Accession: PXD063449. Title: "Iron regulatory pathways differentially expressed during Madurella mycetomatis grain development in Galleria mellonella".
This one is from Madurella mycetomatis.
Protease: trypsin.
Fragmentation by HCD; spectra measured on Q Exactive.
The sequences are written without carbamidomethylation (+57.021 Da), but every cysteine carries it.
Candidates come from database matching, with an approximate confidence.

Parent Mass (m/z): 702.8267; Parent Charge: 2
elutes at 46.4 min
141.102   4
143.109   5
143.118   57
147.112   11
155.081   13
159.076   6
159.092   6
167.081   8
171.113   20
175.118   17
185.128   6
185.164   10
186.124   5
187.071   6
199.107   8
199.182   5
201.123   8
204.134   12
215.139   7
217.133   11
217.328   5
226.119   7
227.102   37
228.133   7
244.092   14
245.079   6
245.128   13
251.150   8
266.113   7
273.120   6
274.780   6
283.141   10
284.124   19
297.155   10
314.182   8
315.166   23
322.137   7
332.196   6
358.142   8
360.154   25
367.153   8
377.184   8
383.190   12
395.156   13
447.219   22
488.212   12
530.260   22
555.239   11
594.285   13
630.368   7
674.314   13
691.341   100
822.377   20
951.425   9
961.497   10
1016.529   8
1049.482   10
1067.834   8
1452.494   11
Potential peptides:
* GLEGPEMPFDQGK (confidence 0.99)
Modifications: none | Formula: C61H93N15O21S | Precursor error: -0.2 ppm | Backbone bonds with an ion: 10 of 12 | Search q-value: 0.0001 | Protein match: Aconitate hydratase, mitochondrial (MMYC01_202252, A0A175WAP8) | Observed mass: 1403.639 Da | Residues whose order the peaks leave open: E3-P5
Explained peaks: a2 = 143.118; y1 = 147.112; b2 = 171.113; y2-H2O = 186.124; y2 = 204.134; int(EGP-H2O) = 266.113; int(EGP) = 284.124; y3-H2O = 314.182; y3-NH3 = 315.166; y3 = 332.196; int(PEM) = 358.142; int(PFD) = 360.154; y4 = 447.219; int(PFDQ) = 488.212; y5 = 594.285; y12++ = 674.314; y6 = 691.341; y7 = 822.377; y8 = 951.425